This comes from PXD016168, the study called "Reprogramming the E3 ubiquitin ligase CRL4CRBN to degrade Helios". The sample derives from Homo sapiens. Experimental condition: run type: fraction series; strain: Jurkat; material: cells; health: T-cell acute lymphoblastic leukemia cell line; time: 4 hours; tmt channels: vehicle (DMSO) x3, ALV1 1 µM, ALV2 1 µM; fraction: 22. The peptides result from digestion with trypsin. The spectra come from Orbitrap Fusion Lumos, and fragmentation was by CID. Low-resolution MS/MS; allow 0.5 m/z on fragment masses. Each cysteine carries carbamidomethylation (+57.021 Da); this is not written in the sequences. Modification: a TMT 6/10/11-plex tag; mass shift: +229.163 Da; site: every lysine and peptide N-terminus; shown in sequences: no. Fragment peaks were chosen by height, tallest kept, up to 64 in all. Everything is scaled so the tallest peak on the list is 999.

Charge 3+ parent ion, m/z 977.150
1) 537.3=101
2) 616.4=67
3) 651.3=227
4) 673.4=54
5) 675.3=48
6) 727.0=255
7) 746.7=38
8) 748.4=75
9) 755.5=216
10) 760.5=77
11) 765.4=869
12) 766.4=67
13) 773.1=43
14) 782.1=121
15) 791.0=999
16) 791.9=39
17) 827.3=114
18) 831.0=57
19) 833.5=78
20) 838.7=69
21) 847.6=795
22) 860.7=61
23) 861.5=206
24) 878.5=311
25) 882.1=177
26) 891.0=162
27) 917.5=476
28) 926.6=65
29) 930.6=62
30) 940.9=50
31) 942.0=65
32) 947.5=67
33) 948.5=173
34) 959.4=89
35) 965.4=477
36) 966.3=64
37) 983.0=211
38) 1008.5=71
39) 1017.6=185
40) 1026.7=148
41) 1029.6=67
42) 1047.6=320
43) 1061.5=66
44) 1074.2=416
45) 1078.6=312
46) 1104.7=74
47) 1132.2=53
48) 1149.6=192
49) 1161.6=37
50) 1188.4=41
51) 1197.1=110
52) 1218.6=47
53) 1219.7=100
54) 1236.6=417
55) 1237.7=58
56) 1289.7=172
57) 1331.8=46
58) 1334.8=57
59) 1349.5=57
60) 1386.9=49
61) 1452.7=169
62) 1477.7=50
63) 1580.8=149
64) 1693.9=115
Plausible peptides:
1. LCLGSTSVGGQYGAISALSINNDCSR, 0.99
Mods: only the fixed ones
Chemical formula: C118[13C]4H202N35[15N]O43S2
Theoretical neutral mass: 2928.4272 Da
Backbone bonds with an ion: 21 of 25
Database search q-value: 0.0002
Protein: Vacuolar protein sorting-associated protein 8 homolog (VPS8, Q8N3P4)
Protein's organism: Homo sapiens
Precursor neutral mass: 2928.428 Da
Ions assigned: y4 537.3, y5 651.3, y6 765.4, y7 878.5, y8 965.4, y9 1078.6, y10 1149.6, y11 1236.6, y12 1349.5, y12++ 675.3, y14 1477.7, y18++ 942.0, b3 616.4, b4 673.4, b5 760.5, b6 861.5, b7 948.5, b8 1047.6, b9 1104.7, b10 1161.6, b11 1289.7, b12 1452.7, b12++ 727.0, b13++ 755.5, b14 1580.8, b14++ 791.0, b15 1693.9, b15++ 847.6, b16++ 891.0, b17++ 926.6, b19++ 1026.7, b22++ 1197.1, b24++ 1334.8, y6-NH3 748.4, y8-H2O 947.5, y9-NH3 1061.5, y11-H2O 1218.6, b7-H2O 930.6, b8-H2O 1029.6, b14-H2O++ 782.1, b16-H2O++ 882.1, b17-H2O++ 917.5, b19-H2O++ 1017.6, b20-H2O++ 1074.2, a6 833.5, y6 iso1 766.4, y8 iso1 966.3, y11 iso1 1237.7